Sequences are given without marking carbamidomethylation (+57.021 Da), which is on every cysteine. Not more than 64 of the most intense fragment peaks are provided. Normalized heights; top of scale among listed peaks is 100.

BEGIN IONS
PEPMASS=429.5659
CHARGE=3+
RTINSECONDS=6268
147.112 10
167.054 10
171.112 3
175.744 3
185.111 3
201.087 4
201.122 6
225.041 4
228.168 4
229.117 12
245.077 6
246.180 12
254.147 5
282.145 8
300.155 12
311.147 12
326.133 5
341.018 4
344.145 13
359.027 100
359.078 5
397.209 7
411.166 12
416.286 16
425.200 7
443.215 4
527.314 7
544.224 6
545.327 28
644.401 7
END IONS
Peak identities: 147.11 y_1; 245.08 b_2; 246.18 y_2; 282.15 int(VEA-H2O); 300.16 int(VEA); 326.13 b_3-H2O; 344.15 b_3; 416.29 y_4; 425.20 b_4-H2O; 443.22 b_4; 527.31 y_5-H2O; 545.33 y_5; 644.40 y_6
Hits:
  EDVVEAVEGIVK, probability 99%
Molecular formula: C56H95N13O21 | Calculated monoisotopic mass: 1285.6765 Da | Precursor mass error: -0.5 ppm | Matched intensity: 40% | Cleavages seen: 8 of 11 | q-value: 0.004 | Precursor neutral mass: 1285.676 Da

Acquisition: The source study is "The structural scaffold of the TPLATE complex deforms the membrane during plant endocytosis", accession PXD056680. The biological source of the sample is Arabidopsis thaliana. Proteolysis: trypsin.